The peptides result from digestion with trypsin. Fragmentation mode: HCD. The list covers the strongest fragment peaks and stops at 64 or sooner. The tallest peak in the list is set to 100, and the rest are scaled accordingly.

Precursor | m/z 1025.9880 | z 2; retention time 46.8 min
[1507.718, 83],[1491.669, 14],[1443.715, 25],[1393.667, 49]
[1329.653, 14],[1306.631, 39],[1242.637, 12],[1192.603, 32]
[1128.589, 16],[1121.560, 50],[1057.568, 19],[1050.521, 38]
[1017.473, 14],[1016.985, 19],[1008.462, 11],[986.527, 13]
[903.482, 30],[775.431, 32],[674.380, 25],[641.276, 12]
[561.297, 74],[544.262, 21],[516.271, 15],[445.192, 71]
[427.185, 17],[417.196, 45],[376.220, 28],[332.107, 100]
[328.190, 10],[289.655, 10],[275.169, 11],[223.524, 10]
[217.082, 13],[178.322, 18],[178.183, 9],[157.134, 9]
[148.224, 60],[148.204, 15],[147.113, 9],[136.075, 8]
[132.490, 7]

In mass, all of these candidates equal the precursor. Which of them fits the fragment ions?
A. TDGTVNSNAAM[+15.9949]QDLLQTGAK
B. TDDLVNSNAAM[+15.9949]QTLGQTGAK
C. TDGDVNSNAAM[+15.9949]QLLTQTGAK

B
b and y ion matches: 4 for A, 17 for B and 4 for C.

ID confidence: 0.99
Ion assignments: [(147.113, "y1"), (217.082, "b2"), (275.169, "y3"), (332.107, "b3"), (376.220, "y4"), (417.196, "a4"), (427.185, "b4-H2O"), (445.192, "b4"), (544.262, "b5"), (561.297, "y6"), (641.276, "b6-NH3"), (674.380, "y7"), (775.431, "y8"), (903.482, "y9"), (986.527, "y10-CH4SO"), (1016.985, "precursor-H2O++"), (1017.473, "precursor-NH3++"), (1050.521, "y10"), (1121.560, "y11"), (1192.603, "y12"), (1242.637, "y13-CH4SO"), (1306.631, "y13"), (1393.667, "y14"), (1443.715, "y15-CH4SO"), (1507.718, "y15")]